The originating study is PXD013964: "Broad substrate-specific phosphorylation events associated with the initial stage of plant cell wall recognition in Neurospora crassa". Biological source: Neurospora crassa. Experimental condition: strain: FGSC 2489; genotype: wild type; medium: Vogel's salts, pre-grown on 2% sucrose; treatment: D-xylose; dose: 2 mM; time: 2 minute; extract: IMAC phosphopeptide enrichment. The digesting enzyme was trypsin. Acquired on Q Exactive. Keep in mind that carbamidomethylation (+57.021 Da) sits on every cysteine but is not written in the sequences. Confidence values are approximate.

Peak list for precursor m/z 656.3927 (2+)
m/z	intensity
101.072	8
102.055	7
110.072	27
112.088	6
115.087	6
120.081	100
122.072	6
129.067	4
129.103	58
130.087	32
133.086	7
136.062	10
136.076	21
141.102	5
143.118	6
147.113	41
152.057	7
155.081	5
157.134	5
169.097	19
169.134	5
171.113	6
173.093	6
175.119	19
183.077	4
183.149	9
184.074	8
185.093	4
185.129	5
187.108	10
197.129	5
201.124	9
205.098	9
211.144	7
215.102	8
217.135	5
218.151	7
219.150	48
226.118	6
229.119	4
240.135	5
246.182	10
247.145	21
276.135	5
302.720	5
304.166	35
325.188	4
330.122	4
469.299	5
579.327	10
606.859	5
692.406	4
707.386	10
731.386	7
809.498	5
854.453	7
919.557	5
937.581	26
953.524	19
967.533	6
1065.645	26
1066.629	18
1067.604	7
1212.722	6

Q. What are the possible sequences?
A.
#1 VFGAPIRPDIVK (0.99)

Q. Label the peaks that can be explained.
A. [(147.11, "y1"), (246.18, "y2"), (937.58, "y8"), (469.30, "y8(2+)"), (1065.65, "y10"), (1212.72, "y11"), (606.86, "y11(2+)"), (247.15, "b2"), (304.17, "b3"), (953.52, "b9"), (129.10, "y1-18"), (130.09, "y1-17"), (219.15, "a2"), (101.07, "int(GA-28)"), (129.07, "int(GA)"), (141.10, "int(AP-28)"), (169.10, "int(AP)"), (183.15, "int(PI-28)"), (201.12, "int(DI-28)"), (205.10, "int(FG)"), (211.14, "int(PI)"), (226.12, "int(GAP)"), (229.12, "int(DI)"), (276.14, "int(FGA)"), (579.33, "int(PIRPD)"), (112.09, "imm. R-17"), (120.08, "imm. F")]

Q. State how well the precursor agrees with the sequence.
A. Compared with the calculated m/z (656.3928), the error amounts to -0.2 ppm.

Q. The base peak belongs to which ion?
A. The peak at m/z 120.081 belongs to imm. F, i.e. the immonium ion of phenylalanine.

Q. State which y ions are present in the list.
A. y1, y2, y8, y10 and y11.

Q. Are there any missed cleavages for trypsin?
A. Zero missed sites.